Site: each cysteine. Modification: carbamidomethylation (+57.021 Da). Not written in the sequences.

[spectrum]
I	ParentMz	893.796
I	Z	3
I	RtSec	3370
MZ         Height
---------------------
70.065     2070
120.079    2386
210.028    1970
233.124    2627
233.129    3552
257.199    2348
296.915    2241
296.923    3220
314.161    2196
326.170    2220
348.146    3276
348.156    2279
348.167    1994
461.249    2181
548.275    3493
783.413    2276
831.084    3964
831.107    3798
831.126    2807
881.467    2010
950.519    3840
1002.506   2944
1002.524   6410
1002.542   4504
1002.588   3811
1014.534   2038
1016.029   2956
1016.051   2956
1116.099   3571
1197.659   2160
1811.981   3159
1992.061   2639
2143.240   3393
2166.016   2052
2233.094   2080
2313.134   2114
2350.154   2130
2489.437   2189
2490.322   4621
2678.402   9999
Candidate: STPYSLMSPVKDQKDPLMLSAWGK
Certainty: 90%
PTMs: none
Share of listed intensity explained: 18%
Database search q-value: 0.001
Measured neutral mass: 2678.366 Da
Fragment assignments: 461.249 [y4], 548.275 [y5], 1002.542 [y9], 950.519 [y17^2], 1016.029 [y18^2], 1116.099 [y20^2], 70.065 [Imm-P]

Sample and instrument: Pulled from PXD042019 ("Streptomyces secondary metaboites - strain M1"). Origin (species): Streptomyces globisporus. Experimental condition: strain: M1 (rhizosphere isolate); material: mycelium (intracellular proteins); time: 3 days; extract: tryptic/Lys-C peptides of TCA-precipitated protein. Proteolytic enzyme: trypsin. The peptides were measured on TripleTOF 5600.